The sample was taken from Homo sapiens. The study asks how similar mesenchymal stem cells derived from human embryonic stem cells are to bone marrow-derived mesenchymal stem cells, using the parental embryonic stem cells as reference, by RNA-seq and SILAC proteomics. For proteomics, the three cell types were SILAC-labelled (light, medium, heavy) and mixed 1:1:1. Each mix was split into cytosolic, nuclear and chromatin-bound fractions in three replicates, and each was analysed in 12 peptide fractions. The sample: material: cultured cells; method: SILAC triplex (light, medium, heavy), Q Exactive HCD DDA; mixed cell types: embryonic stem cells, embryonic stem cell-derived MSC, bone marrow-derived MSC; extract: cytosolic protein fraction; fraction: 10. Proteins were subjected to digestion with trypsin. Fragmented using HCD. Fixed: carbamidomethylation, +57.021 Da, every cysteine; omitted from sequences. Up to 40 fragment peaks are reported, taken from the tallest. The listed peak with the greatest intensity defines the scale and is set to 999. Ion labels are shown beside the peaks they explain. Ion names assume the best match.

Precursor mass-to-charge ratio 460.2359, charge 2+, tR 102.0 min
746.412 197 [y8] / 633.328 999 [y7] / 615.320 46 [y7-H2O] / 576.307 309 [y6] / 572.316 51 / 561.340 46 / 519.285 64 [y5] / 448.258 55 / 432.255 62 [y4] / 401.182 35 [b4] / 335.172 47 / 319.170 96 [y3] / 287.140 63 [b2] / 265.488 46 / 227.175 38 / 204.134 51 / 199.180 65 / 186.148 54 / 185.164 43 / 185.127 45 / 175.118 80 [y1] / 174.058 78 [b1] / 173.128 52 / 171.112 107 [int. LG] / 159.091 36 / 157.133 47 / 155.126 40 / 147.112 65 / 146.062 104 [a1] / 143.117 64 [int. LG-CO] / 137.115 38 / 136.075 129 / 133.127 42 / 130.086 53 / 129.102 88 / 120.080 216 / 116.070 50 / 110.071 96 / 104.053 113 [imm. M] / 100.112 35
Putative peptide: [+42.0106]-MLGGSLGSR
Confidence: very strong
Modified residues: acetylation on the N-terminus
Elemental formula: C37H66N12O13S
Precursor error: -2.2 ppm
Bonds covered: 7 of 8
Protein: Oligoribonuclease, mitochondrial (REXO2, Q9Y3B8)
Species: Homo sapiens
Observed mass: 918.457 Da